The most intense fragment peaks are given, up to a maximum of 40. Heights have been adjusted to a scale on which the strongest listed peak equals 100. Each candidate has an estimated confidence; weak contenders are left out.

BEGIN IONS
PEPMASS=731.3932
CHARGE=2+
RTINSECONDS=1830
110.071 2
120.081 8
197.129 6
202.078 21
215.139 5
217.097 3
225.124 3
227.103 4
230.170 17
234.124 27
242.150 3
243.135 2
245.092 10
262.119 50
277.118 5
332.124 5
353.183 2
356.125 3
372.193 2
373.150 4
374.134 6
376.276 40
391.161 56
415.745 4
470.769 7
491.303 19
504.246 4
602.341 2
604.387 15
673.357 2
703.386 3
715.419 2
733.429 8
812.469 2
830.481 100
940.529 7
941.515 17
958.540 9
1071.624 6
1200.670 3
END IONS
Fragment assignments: immonium F 120.08; internal EI-CO 215.14; internal EI-H2O 225.12; internal PE 227.10; tag ion 230.17; a2 234.12; internal IQ 242.15; internal EI 243.14; b2-NH3 245.09; b2 262.12; internal FE 277.12; b3-H2O 373.15; b3-NH3 374.13; y1 376.28; b3 391.16; y5++ 415.75; y6-H2O++ 470.77; y2 491.30; b4 504.25; y3 604.39; y4-H2O 715.42; y4 733.43; y5-H2O 812.47; y5 830.48; y6-H2O 940.53; y6-NH3 941.52; y6 958.54; y7 1071.62; y8 1200.67
Candidate: NFEIQPEIDK[TMT6plex] [confident, 99%]
Chemical formula: C63[13C]4H105N14[15N]O21 | Calculated monoisotopic mass: 1460.7714 Da

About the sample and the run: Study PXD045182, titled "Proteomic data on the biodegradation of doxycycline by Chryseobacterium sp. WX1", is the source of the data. organism=Chryseobacterium sp. P567. Conditions of this sample: strain: WX1; material: cells; time: 24 h; medium: doxycycline degradation medium. The sample was digested using trypsin. Precursors were fragmented using HCD; instrument: Orbitrap Exploris 480.